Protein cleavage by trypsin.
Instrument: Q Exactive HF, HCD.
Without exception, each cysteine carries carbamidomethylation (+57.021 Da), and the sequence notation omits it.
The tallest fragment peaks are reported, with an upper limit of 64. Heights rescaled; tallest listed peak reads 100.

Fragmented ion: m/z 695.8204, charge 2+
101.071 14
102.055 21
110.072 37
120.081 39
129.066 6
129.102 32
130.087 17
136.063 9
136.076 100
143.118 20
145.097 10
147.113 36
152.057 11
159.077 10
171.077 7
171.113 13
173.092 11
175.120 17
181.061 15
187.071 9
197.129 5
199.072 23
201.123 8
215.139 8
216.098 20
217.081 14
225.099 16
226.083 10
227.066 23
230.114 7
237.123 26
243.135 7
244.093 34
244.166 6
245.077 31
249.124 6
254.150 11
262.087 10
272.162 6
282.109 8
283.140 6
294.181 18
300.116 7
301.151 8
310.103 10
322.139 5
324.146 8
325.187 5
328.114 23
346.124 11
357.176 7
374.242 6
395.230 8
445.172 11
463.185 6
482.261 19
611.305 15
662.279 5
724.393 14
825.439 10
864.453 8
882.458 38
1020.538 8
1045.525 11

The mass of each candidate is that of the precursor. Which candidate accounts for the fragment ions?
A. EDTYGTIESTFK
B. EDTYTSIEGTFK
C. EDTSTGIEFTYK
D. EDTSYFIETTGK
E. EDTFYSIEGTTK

Candidate A. Matches among the b and y ions: 11 for A, 7 for B, 4 for C, 4 for D and 4 for E.

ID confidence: strong
What each peak is: a1 at 102.06; Imm-F at 120.08; y1-H2O at 129.10; y1-NH3 at 130.09; Imm-Y at 136.08; y1 at 147.11; int. GT at 159.08; int. TI-H2O at 197.13; int. TI at 215.14; a2 at 217.08; b2-H2O at 227.07; int. IE at 243.14; b2 at 245.08; int. TF at 249.12; int. GTI-H2O at 254.15; int. GTI at 272.16; y2 at 294.18; int. TYG at 322.14; b3-H2O at 328.11; b3 at 346.12; y3 at 395.23; y4 at 482.26; y5 at 611.31; y6 at 724.39; y7 at 825.44; y8-H2O at 864.45; y8 at 882.46; y9 at 1045.53